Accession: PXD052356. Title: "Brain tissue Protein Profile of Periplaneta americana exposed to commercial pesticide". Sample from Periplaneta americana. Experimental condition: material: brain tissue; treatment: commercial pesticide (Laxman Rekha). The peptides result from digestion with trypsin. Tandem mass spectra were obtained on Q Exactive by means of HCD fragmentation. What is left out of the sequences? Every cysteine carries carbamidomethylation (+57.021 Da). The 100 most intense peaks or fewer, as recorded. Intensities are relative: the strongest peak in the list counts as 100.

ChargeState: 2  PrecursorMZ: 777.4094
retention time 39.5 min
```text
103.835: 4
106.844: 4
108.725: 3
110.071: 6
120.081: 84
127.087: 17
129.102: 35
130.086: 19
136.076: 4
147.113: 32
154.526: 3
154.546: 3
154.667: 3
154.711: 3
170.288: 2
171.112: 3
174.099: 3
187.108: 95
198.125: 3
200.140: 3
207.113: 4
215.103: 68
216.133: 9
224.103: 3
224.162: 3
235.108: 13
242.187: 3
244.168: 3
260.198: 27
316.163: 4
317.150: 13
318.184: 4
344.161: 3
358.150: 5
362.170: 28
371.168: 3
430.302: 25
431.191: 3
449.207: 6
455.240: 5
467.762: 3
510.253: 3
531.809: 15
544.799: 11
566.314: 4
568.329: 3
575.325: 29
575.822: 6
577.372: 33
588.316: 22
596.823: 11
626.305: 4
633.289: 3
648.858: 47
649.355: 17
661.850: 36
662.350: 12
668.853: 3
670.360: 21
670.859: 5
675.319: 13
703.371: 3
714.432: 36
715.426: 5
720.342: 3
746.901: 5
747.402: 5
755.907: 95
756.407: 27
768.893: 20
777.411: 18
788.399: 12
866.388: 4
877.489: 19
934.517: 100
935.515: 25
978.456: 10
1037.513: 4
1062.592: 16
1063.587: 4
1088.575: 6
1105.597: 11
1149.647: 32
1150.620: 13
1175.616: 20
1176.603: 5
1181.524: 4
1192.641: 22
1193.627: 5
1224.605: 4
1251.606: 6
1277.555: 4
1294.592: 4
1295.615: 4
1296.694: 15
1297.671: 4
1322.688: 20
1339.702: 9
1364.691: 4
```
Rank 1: DVFSK[Carbamyl]GYHFGLLK (strong)
Calculated monoisotopic mass: 1552.8038 Da; Explained intensity: 64%; Bond coverage: 11 of 12; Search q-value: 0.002; Taxon: Periplaneta americana; Neutral mass: 1552.804 Da; Order not shown by the fragments: D1-V2
Marked peaks: 934.517 y8, 187.108 a2, 120.081 imm(F), 215.103 b2, 661.850 y11-NH3++, 714.432 y6, 129.102 y1-H2O, 577.372 y5, 147.113 y1, 362.170 b3, 260.198 y2, 430.302 y4, 935.515 y8 isotope, 1192.641 y10, 588.316 y10-NH3++, 670.360 y11++, 1322.688 y11-NH3, 1175.616 y10-NH3, 768.893 parent-NH3++, 130.086 y1-NH3, 877.489 y7, 777.411 parent++, 235.108 FS internal, 662.350 y11-NH3++ isotope, 1105.597 y9, 544.799 y9-NH3++, 596.823 y10++, 1339.702 y11, 110.071 imm(H), 1088.575 y9-NH3, 449.207 b4, 670.859 y11++ isotope, 358.150 GYH internal, 455.240 HFGL internal, 136.076 imm(Y), 318.184 FGL internal, 1181.524 b10, 316.163 SK[Carbamyl]G internal, 207.113 FS-CO internal, 431.191 b4-H2O, 242.187 y2-H2O, 344.161 b3-H2O, 171.112 GL internal, 467.762 y8++